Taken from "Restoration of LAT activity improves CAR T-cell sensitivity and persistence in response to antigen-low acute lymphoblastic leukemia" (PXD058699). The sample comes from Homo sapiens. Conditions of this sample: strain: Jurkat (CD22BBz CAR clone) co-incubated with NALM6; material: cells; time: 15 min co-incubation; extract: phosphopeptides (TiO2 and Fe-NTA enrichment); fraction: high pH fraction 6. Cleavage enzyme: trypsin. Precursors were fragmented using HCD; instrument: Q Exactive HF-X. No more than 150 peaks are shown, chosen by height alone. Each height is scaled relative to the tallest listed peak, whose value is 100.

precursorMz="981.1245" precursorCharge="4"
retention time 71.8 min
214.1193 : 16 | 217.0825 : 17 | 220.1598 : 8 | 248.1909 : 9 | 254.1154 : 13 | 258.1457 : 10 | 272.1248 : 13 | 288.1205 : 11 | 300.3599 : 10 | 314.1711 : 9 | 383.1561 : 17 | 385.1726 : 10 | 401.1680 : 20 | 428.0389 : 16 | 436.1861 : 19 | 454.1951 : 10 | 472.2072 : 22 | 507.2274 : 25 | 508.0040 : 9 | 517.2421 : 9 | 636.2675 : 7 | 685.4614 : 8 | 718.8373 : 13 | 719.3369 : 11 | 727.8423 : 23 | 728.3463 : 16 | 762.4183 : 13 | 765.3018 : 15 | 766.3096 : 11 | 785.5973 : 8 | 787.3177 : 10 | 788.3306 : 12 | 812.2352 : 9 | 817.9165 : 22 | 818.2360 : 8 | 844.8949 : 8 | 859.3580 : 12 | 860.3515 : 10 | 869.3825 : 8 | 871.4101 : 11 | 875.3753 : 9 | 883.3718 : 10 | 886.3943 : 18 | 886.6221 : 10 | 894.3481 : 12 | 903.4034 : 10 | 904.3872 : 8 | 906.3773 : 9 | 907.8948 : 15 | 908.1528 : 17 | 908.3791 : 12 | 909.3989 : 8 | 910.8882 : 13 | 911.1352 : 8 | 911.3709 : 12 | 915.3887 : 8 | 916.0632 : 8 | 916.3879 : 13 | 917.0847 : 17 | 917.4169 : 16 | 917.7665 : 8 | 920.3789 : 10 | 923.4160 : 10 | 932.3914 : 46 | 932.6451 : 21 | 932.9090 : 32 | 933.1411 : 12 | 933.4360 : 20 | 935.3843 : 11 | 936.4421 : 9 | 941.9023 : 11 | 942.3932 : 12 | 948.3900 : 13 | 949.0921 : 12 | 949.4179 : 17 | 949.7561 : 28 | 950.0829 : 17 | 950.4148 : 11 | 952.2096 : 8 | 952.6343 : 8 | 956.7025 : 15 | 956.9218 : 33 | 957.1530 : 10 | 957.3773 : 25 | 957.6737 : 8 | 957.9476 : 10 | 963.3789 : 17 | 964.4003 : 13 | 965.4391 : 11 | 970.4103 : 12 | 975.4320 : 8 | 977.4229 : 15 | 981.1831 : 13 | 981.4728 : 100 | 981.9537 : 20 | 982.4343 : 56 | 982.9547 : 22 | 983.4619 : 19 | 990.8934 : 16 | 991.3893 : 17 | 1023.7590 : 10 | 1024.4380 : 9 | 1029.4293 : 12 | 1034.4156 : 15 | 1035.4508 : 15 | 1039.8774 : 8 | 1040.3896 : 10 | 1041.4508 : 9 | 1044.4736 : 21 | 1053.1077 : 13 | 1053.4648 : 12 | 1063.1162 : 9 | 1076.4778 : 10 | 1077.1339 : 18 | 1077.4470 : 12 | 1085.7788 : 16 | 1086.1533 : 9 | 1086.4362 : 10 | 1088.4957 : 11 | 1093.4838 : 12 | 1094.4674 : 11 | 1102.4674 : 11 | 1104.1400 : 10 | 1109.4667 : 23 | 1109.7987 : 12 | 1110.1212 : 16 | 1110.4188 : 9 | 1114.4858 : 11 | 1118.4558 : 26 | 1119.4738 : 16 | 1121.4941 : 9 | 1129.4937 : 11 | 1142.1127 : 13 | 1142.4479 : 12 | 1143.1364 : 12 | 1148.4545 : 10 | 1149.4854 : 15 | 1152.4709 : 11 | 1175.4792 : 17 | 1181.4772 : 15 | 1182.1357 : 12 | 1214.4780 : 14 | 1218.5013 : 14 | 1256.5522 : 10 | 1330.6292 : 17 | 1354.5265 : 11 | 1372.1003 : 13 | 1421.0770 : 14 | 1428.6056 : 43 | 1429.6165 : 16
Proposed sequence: SPSEAADEVC[Carbamidomethyl]ALEEKEPQKNES[Phospho]S[Phospho]NAS[Phospho]EEEAC[Carbamidomethyl]EK (prob. 65%)
Marked peaks: y4(2+) at 254.1154, y2-H2O at 258.1457, b3 at 272.1248, y6(2+) at 383.1561, b4 at 401.1680, y3 at 436.1861, b5-H2O at 454.1951, b5 at 472.2072, y4 at 507.2274, y5 at 636.2675, y6 at 765.3018, y6 M+1 at 766.3096, b8 at 787.3177, b9 at 886.3943, y7 at 894.3481, y8-H3PO4 at 963.3789, b18-NH3(2+) at 977.4229, y9-H3PO4 at 1034.4156, y17-H3PO4(2+) at 1039.8774, b19-NH3(2+) at 1041.4508, y10-H3PO4 at 1148.4545